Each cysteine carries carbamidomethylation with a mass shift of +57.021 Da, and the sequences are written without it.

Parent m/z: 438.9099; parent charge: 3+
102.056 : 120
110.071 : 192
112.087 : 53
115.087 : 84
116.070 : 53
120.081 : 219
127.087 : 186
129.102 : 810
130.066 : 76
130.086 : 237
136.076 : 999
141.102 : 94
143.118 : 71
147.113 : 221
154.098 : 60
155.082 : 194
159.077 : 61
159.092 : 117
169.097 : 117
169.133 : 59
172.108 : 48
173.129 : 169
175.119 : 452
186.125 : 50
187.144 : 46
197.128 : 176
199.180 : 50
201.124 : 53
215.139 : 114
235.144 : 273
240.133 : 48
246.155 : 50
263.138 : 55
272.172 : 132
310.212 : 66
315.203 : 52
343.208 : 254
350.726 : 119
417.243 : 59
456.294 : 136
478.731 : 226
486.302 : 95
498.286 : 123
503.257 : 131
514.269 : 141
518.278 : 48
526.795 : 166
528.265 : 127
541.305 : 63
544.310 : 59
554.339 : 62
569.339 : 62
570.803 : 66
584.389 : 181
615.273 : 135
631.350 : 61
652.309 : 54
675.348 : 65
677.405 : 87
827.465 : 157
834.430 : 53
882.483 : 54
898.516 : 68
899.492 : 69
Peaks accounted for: y1 +R at 175.12; y2 +A at 246.16; y3 +P at 343.21; y3²⁺ at 172.11; y4 +I at 456.29; y5 +K at 584.39; y7 +NE at 827.47; y8 +A at 898.52; y9²⁺ +P at 498.29; y10²⁺ +G at 526.80; b2 +VY at 263.14; b11²⁺ at 570.80; y10-NH3²⁺ at 518.28; a2 at 235.14; immonium E at 102.06; immonium R-NH3 at 112.09; immonium Y at 136.08
Matches: {"VYGPANEKIPAR": 0.99}
PTMs: none | Elemental formula: C59H95N17O17 | Calculated mass: 1313.7092 Da | Precursor error: -1.0 ppm | Observed mass: 1313.708 Da | Stretches of unproven order: V1-Y2, N6-E7

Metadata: The peptides come from proteins digested with trypsin. Acquired on Q Exactive with HCD.